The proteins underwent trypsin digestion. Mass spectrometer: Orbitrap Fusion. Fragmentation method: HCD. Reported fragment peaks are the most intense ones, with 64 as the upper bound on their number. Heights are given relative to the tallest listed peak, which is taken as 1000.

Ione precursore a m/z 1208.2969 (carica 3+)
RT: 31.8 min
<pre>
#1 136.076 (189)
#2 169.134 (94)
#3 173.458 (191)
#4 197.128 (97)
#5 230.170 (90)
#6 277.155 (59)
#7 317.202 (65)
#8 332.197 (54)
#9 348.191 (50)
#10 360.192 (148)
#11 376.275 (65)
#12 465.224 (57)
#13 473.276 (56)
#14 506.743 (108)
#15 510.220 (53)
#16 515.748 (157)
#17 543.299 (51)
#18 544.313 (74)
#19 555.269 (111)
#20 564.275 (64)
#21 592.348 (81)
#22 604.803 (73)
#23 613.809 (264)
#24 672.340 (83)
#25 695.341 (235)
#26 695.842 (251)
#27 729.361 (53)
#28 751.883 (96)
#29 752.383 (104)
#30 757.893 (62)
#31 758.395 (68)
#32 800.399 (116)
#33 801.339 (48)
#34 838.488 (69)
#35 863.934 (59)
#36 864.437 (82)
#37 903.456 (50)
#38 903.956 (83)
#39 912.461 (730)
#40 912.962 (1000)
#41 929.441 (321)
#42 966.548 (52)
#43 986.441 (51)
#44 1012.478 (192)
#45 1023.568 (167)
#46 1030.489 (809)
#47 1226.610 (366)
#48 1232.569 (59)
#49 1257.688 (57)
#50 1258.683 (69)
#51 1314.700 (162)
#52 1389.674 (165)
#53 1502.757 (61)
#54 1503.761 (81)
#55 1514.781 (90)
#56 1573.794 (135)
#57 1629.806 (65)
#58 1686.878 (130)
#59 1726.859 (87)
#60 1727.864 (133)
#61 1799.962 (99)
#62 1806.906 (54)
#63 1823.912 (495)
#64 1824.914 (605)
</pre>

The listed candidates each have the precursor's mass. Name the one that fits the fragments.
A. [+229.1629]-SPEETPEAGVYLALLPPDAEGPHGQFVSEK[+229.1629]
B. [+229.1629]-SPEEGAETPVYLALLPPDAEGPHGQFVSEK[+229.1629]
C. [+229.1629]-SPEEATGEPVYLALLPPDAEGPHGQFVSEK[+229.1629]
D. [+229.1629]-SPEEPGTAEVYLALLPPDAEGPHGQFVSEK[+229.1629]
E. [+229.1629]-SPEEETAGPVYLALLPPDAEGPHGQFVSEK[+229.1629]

Chosen: B ([+229.1629]-SPEEGAETPVYLALLPPDAEGPHGQFVSEK[+229.1629]). b and y ions with a match: 23 for A, 27 for B, 24 for C, 23 for D and 24 for E.

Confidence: high, 99%
Identified fragments:
136.076 → immonium Y
169.134 → int PV-CO
197.128 → int PV
230.170 → whole tag
277.155 → int YL
317.202 → b1
348.191 → int YLA
360.192 → int PVY
376.275 → y1
473.276 → int PVYL
510.220 → int PPDAE
543.299 → b3
544.313 → int PVYLA
592.348 → y3
672.340 → b4
729.361 → b5
757.893 → y12(2+)
758.395 → y12(2+) isotope
800.399 → b6
838.488 → y5
863.934 → y14(2+)
864.437 → y14(2+) isotope
903.456 → y15-H2O(2+)
903.956 → y15-H2O(2+) isotope
912.461 → y15(2+)
912.962 → y15(2+) isotope
929.441 → b7
966.548 → y6
1012.478 → b8-H2O
1023.568 → y7
1030.489 → b8
1226.610 → b10
1257.688 → y9
1258.683 → y9 isotope
1314.700 → y10
1389.674 → b11
1502.757 → b12
1503.761 → b12 isotope
1514.781 → y12
1573.794 → b13
1629.806 → y13
1686.878 → b14
1726.859 → y14
1727.864 → y14 isotope
1799.962 → b15
1823.912 → y15
1824.914 → y15 isotope